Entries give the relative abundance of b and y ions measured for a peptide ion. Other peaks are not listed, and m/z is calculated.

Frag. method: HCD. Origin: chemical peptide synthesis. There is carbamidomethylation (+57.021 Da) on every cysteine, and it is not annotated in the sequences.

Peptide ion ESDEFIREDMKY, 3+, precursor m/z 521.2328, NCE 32
182.081: 80 [y1],
217.082: 45 [b2],
310.176: 54 [y2],
332.109: 12 [b3],
421.197: 56 [y6++],
441.217: 58 [y3],
477.739: 83 [y7++],
551.273: 100 [y8++],
556.244: 10 [y4],
615.795: 53 [y9++],
673.308: 64 [y10++],
685.286: 10 [y5],
716.824: 20 [y11++],
841.387: 19 [y6]

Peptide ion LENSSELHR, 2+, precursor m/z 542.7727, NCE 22
175.119: 19 [y1],
243.134: 73 [b2],
312.178: 18 [y2],
357.177: 16 [b3],
421.709: 100 [y7++],
425.262: 14 [y3],
444.209: 8 [b4],
486.231: 44 [y8++],
531.241: 3 [b5],
554.305: 14 [y4],
641.337: 24 [y5],
660.284: 4 [b6],
728.369: 25 [y6],
773.368: 3 [b7],
842.411: 81 [y7],
910.427: 10 [b8],
971.454: 7 [y8]

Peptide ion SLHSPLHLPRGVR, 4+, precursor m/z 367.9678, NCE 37
175.119: 62 [y1],
201.123: 8 [b2],
244.159: 5 [y4++],
274.187: 3 [y2],
278.840: 17 [y7+++],
292.685: 72 [y5++],
331.209: 28 [y3],
338.182: 32 [b3],
348.886: 9 [y9+++],
349.227: 86 [y6++],
417.756: 100 [y7++],
423.583: 1 [y11+++],
425.214: 21 [b4],
461.277: 3 [y12+++],
474.299: 47 [y8++],
487.310: 3 [y4],
522.267: 5 [b5],
522.825: 58 [y9++],
566.341: 39 [y10++],
584.363: 37 [y5],
635.351: 3 [b6],
697.447: 12 [y6],
834.506: 5 [y7]